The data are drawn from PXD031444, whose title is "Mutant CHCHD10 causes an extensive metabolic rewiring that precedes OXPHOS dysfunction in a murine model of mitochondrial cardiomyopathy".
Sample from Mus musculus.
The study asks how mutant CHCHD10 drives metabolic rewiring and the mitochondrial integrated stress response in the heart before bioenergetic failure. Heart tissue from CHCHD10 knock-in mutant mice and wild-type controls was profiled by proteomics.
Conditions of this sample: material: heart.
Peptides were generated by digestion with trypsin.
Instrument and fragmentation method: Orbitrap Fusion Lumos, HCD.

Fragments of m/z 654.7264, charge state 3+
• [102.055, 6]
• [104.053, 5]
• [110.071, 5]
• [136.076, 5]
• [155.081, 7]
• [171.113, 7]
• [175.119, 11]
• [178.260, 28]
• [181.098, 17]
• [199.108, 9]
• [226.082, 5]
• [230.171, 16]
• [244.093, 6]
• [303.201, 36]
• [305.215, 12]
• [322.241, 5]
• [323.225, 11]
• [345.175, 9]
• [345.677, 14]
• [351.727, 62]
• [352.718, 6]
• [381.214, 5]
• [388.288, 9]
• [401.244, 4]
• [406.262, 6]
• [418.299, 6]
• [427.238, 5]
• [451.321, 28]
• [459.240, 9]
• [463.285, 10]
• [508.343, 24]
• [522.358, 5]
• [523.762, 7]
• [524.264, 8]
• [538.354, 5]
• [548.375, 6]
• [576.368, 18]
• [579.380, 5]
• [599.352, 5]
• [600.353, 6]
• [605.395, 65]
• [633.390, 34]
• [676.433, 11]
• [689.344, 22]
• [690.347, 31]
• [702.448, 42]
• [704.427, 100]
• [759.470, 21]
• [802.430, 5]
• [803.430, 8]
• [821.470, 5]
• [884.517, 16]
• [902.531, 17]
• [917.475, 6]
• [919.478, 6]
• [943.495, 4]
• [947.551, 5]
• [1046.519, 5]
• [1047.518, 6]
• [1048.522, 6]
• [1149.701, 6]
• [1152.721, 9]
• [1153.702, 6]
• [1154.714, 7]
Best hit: (tmtpro)-TGIGAPTISTGPPGK(tmtpro) (confidence 99%)
Calculated monoisotopic mass: 1961.1443 Da | Share of listed intensity explained: 62% | Cleavages seen: 12 of 14 | From protein: Chitinase-like protein 3 (Chil3, O35744) | Protein positions: 279-293 | Species: Mus musculus | Order not shown by the fragments: P6-T7, S9-T10
Fragment annotation: y1 +K(tmtpro) at 451.321, y2 +G at 508.343, y3 +P at 605.395, y3++ at 303.201, y4 +P at 702.448, y4++ at 351.727, y5 +G at 759.470, y7 +ST at 947.551, b1 +(tmtpro)-T at 406.262, b2 +G at 463.285, b3 +I at 576.368, b4 +G at 633.390, b5 +A at 704.427, b7 +PT at 902.531, b7-H2O at 884.517, a3 at 548.375, a5 at 676.433, GP internal at 155.081, GI internal at 171.113, PT-H2O internal at 181.098, PT internal at 199.108, tag ion at 305.215